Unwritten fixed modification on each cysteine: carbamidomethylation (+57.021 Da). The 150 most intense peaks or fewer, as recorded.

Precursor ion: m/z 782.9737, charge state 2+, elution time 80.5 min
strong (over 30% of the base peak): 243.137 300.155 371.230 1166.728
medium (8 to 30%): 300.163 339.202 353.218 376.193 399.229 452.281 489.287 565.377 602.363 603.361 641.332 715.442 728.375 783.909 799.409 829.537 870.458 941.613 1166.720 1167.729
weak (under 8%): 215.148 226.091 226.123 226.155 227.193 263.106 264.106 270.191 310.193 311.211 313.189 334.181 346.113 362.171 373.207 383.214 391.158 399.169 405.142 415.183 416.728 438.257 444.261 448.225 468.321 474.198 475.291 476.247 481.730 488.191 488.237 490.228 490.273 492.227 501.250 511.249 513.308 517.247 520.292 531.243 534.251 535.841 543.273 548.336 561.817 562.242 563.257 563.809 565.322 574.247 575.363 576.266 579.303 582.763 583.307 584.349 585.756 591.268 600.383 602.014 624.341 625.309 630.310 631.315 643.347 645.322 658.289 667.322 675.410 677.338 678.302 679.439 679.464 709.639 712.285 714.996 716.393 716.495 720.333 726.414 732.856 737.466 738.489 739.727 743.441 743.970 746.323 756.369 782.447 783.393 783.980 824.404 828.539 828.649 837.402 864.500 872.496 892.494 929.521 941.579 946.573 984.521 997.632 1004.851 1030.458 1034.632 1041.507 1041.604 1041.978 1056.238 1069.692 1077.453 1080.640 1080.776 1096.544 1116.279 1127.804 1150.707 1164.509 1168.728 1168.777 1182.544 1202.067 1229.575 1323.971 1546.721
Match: LEGVPQILILLSGGR
Confidence: 0.50
Close rivals: LEGVPQLLILLSGGR (confidence 0.50)
Precursor neutral mass: 1563.933 Da
Peak assignments for the first candidate:
243.14: b2
300.16: b3
339.20: internal-PQI
371.23: a4
376.19: y4
399.23: b4
468.32: internal-QILI
489.29: y5
575.36: y11-NH3++
584.35: y6-H2O
602.36: y6
603.36: y6 iso1
624.34: b6
715.44: y7
828.54: y8
941.61: y9
946.57: b9-NH3
1069.69: y10
1166.73: y11
1167.73: y11 iso1
1168.73: y11 iso2

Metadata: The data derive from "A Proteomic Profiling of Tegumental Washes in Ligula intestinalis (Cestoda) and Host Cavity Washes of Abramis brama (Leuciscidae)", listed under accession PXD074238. Experimental condition: extract: PBS wash with protease inhibitors. Proteolysis was carried out with trypsin. The measurements were made on timsTOF Pro.